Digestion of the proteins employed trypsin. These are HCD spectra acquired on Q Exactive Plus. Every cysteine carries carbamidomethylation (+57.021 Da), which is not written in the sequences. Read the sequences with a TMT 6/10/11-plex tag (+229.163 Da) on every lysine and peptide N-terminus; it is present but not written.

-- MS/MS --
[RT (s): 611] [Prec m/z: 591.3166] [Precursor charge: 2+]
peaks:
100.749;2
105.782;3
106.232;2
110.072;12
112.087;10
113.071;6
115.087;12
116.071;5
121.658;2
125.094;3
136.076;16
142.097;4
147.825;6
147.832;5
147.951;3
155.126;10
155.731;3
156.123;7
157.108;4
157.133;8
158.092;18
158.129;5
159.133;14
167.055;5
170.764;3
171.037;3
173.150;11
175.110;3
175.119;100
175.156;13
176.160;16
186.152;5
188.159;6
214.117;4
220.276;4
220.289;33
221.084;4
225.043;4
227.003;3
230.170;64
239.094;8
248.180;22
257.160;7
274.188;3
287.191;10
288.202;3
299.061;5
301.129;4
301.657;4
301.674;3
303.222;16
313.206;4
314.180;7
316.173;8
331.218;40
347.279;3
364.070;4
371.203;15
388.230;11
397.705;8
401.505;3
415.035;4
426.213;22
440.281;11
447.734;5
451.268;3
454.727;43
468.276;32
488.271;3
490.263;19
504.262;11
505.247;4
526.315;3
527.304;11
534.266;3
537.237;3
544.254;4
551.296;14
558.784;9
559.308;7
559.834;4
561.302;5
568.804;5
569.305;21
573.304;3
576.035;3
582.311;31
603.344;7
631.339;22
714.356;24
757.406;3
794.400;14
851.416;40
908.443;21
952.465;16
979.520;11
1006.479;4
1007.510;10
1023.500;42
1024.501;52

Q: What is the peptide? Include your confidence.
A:
* THYYGGVR: secure, 99%

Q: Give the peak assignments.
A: 110.072 = imm(H) | 112.087 = imm(R-NH3) | 136.076 = imm(Y) | 157.108 = y1-H2O | 158.092 = y1-NH3 | 175.119 = y1 | 214.117 = int. GGV | 230.170 = cleaved tag | 257.160 = y2-NH3 | 274.188 = y2 | 301.129 = int. HY | 303.222 = a1 | 314.180 = y3-NH3 | 331.218 = b1 | 371.203 = y4-NH3 | 388.230 = y4 | 397.705 = b4²⁺ | 426.213 = b5²⁺ | 440.281 = a2 | 454.727 = b6²⁺ | 468.276 = b2 | 504.262 = b7²⁺ | 534.266 = y5-NH3 | 551.296 = y5 | 582.311 = prec-H2O²⁺ | 603.344 = a3 | 631.339 = b3 | 714.356 = y6 | 794.400 = b4 | 851.416 = b5 | 908.443 = b6 | 979.520 = a7 | 1007.510 = b7

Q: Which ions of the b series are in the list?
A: b1, b2, b3, b4, b5, b6 and b7.

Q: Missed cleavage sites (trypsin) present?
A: Zero.

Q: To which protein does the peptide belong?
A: M18 family aminopeptidase (E8L03_10840, A0ABX6NFK7), residues 121 to 128; the same sequence is also encoded elsewhere (other genes: 1).